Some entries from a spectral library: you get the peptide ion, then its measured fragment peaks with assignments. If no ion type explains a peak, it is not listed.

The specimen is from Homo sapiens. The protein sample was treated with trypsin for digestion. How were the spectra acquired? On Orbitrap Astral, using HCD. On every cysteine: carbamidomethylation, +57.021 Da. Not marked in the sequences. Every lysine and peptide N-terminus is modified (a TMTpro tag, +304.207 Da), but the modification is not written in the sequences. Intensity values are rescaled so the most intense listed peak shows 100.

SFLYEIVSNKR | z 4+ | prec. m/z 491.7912
1) 136.075;100 <immonium Y>
2) 175.120;10 <y1>
3) 305.213;9 <whole tag>
4) 392.250;21 <b1>
5) 404.750;16 <y4^2>
6) 454.286;22 <y5^2>
7) 510.826;65 <y6^2>
8) 511.323;75 <a2>
9) 539.311;64 <b2>
10) 575.347;47 <y7^2>
11) 652.396;66 <b3>
12) 656.875;56 <y8^2>
13) 815.457;26 <b4>
14) 944.502;13 <b5>
Conf.: 0.99

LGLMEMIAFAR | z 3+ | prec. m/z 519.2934
1) 120.080;11 <immonium F>
2) 158.091;15 <y1-17>
3) 175.118;18 <y1>
4) 229.128;15 <y2-17>
5) 305.216;6 <whole tag>
6) 390.305;14 <a1>
7) 464.262;10 <y4>
8) 560.409;20 <a3>
9) 577.341;34 <y5>
10) 588.405;100 <b3>
11) 708.385;39 <y6>
12) 719.439;26 <b4>
13) 837.438;9 <y7>
14) 979.517;8 <b6>
Conf.: 0.99

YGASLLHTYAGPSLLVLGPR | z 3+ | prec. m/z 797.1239
1) 110.071;100 <immonium H>
2) 251.150;8 <int. LH>
3) 468.275;16 <b1>
4) 523.799;11 <b7^2>
5) 565.318;16 <b8-18^2>
6) 574.327;32 <b8^2>
7) 596.334;6 <b3>
8) 646.848;6 <b9-18^2>
9) 654.437;6 <y6>
10) 655.862;8 <b9^2>
11) 665.357;5 <b4-18>
12) 682.378;5 <b10-18^2>
13) 683.371;39 <b4>
14) 778.436;14 <b5-18>
15) 881.543;17 <a6>
16) 909.539;43 <b6>
17) 951.614;10 <y9>
18) 953.039;5 <y19-17^2>
19) 1008.616;49 <y10>
20) 1079.657;26 <y11>
21) 1242.721;34 <y12>
22) 1343.759;49 <y13>
Conf.: 0.99

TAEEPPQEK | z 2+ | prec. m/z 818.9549
1) 305.215;13 <whole tag>
2) 323.171;7 <int. PPQ>
3) 403.243;6 <y4^2>
4) 406.263;32 <b1>
5) 451.319;54 <y1>
6) 451.764;16 <y5^2>
7) 452.216;7 <int. EPPQ>
8) 477.305;11 <b2>
9) 580.368;12 <y2>
10) 606.342;34 <b3>
11) 691.394;11 <y3-17>
12) 708.420;25 <y3>
13) 735.383;75 <b4>
14) 805.476;17 <y4>
15) 902.523;100 <y5>
16) 1013.565;13 <y6-18>
17) 1031.578;11 <y6>
Conf.: 0.99